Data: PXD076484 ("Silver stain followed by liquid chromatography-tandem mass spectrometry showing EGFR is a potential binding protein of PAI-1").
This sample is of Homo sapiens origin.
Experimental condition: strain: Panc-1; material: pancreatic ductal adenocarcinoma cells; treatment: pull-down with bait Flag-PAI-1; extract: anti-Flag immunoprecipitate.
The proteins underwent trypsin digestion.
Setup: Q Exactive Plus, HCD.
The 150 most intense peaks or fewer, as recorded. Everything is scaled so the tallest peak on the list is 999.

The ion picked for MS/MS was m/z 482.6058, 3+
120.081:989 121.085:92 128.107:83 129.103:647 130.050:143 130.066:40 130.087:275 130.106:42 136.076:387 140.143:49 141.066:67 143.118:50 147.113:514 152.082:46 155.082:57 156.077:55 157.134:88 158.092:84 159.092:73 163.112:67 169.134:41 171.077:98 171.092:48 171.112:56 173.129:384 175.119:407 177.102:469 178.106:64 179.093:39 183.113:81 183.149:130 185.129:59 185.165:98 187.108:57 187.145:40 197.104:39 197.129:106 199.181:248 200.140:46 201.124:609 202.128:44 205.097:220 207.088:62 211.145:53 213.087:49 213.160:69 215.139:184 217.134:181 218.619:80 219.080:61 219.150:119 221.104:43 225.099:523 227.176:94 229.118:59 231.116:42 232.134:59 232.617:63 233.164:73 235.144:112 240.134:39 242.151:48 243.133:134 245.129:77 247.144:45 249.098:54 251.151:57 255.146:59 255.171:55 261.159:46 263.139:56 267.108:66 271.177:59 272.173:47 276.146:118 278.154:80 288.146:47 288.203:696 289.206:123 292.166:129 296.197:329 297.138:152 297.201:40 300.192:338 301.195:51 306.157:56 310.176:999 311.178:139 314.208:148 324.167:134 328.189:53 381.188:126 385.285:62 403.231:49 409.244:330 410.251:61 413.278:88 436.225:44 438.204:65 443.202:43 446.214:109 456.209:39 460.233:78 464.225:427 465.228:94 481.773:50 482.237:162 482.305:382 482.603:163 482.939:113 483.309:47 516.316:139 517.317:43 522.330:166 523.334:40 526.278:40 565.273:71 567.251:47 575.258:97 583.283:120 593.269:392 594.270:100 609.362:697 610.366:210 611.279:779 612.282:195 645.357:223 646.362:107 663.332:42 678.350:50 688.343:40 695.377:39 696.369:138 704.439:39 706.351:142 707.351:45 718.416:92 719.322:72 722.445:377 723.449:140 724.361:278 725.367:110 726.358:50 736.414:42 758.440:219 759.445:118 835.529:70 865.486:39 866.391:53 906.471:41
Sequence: HSVGTELLSLVYK, near certain
Modifications: none
Theoretical neutral mass: 1444.7926 Da
Precursor error: +2.1 ppm
Explained intensity: 48%
Cleavages seen: 10 of 12
Organism: Homo sapiens
Observed mass: 1444.796 Da
Labelled peaks:
- y(1)-18, 129.103
- y(1)-17, 130.087
- imm Y, 136.076
- y(1), 147.113
- a(2), 197.104
- b(2)-18, 207.088
- b(2), 225.099
- b(5)-18^2, 232.617
- y(2)-18, 292.166
- int. LLS-18, 296.197
- b(6)-18^2, 297.138
- int. LLS-18 13C, 297.201
- int. SLV, 300.192
- int. SLV 13C, 301.195
- b(3)-18, 306.157
- y(2), 310.176
- y(2) 13C, 311.178
- int. LLS, 314.208
- b(3), 324.167
- b(4), 381.188
- y(3), 409.244
- y(3) 13C, 410.251
- int. LSLV, 413.278
- b(5)-18, 464.225
- b(5)-18 13C, 465.228
- parent^3, 482.603
- parent^3 13C, 482.939
- y(4), 522.330
- y(4) 13C, 523.334
- a(6), 583.283
- b(6)-18, 593.269
- b(6)-18 13C, 594.270
- y(5), 609.362
- y(5) 13C, 610.366
- b(6), 611.279
- b(6) 13C, 612.282
- a(7), 696.369
- y(6)-18, 704.439
- b(7)-18, 706.351
- b(7)-18 13C, 707.351
- y(6), 722.445
- y(6) 13C, 723.449
- b(7), 724.361
- b(7) 13C, 725.367
- y(7), 835.529
- b(9)-18, 906.471